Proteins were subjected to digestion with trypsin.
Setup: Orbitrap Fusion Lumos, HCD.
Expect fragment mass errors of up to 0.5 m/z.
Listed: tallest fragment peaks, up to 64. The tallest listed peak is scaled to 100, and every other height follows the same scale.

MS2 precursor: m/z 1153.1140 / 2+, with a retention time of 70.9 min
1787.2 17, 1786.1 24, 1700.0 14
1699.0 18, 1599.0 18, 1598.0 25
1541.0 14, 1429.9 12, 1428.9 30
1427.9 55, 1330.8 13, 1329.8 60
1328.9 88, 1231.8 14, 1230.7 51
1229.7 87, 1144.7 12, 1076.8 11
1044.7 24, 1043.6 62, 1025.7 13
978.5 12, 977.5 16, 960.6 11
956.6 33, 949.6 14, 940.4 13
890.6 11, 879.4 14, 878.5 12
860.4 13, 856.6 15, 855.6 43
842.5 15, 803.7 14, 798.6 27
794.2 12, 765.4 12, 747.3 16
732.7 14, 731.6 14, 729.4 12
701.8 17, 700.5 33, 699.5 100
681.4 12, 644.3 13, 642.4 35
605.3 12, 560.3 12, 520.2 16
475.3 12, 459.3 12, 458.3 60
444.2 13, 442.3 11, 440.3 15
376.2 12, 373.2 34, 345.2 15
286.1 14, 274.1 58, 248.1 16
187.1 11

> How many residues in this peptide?
Its length is 23 residues.

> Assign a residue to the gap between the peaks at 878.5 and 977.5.
Observed difference: 99.0. Matching residue: valine (V). Residue mass: 99.1.

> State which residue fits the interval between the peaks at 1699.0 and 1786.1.
They sit 87.1 apart, and that matches serine (S) (residue mass 87.0).

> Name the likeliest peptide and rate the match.
SGEVFSTGLVVWSTGVGPSPLTK (99%)

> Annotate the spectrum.
248.1 (y2), 458.3 (y4), 642.4 (y6), 699.5 (y7), 798.6 (y8), 855.6 (y9), 956.6 (y10), 1043.6 (y11), 1229.7 (y12), 1328.9 (y13), 1427.9 (y14), 1541.0 (y15), 1598.0 (y16), 1699.0 (y17), 1786.1 (y18), 274.1 (b3), 373.2 (b4), 520.2 (b5), 765.4 (b8), 878.5 (b9), 977.5 (b10), 1076.8 (b11), 440.3 (y4-H2O), 681.4 (y7-H2O), 1025.7 (y11-H2O), 747.3 (b8-H2O), 860.4 (b9-H2O), 960.6 (b10-NH3), 345.2 (a4), 949.6 (a10), 459.3 (y4 isotope), 700.5 (y7 isotope), 856.6 (y9 isotope), 978.5 (b10 isotope), 1044.7 (y11 isotope), 1230.7 (y12 isotope), 1329.8 (y13 isotope), 1428.9 (y14 isotope), 1599.0 (y16 isotope), 1700.0 (y17 isotope), 1787.2 (y18 isotope)

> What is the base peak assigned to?
m/z: 699.5 | Ion: y7 | Description: the last 7 residues (GPSPLTK), charge 1+

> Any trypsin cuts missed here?
It has none.

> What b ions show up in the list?
b3, b4, b5, b8, b9, b10 and b11.

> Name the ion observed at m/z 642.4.
m/z 642.4 represents y6, namely the last 6 residues (PSPLTK), charge 1+.